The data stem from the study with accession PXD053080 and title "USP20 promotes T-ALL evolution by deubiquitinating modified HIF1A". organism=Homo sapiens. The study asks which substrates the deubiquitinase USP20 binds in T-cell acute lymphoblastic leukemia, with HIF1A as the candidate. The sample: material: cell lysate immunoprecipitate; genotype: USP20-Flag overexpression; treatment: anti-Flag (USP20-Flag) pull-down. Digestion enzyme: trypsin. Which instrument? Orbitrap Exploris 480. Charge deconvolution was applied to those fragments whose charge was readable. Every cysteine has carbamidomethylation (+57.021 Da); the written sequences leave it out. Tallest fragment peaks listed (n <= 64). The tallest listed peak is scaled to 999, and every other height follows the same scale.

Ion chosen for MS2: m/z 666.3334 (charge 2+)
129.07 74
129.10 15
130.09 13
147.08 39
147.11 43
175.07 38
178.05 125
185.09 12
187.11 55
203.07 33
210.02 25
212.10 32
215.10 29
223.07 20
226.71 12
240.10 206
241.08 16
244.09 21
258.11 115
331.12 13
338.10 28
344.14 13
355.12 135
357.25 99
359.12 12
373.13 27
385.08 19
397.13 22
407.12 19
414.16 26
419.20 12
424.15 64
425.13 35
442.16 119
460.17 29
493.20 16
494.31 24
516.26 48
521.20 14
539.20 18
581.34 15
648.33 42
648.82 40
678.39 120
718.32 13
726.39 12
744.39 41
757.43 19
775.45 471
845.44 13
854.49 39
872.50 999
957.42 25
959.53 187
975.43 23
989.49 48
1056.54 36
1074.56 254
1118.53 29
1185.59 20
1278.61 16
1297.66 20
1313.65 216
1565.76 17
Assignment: EQDSPPPSHPLK
Chance of being right: 0.99
Runners-up: n/a
Modified residues: none; Formula: C58H90N16O20; Calculated monoisotopic mass: 1330.6517 Da; Matched intensity: 73%; Bonds covered: 9 of 11; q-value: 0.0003; From protein: Ubiquitin carboxyl-terminal hydrolase 20 (USP20, Q9Y2K6); Neutral mass: 1330.652 Da; Residues whose order the peaks leave open: E1-Q2, P10-L11
Fragment annotation: y1+ 147.11 | y3+ 357.25 | y4+ 494.31 | y5+ 581.34 | y6+ 678.39 | y7+ 775.45 | y8+ 872.50 | y9+ 959.53 | y10+ 1074.56 | b2+ 258.11 | b3+ 373.13 | b4+ 460.17 | b9+ 975.43 | y1-H2O+ 129.10 | y1-NH3+ 130.09 | y7-H2O+ 757.43 | y8-H2O+ 854.49 | y10-H2O+ 1056.54 | y11-NH3+ 1185.59 | b2-H2O+ 240.10 | b2-NH3+ 241.08 | b3-H2O+ 355.12 | b4-H2O+ 442.16 | b5-H2O+ 539.20 | int. DS-CO 175.07 | int. SP 185.09 | int. DS 203.07 | int. QD 244.09 | int. QDS 331.12 | int. PPSH 419.20 | int. PPPSH 516.26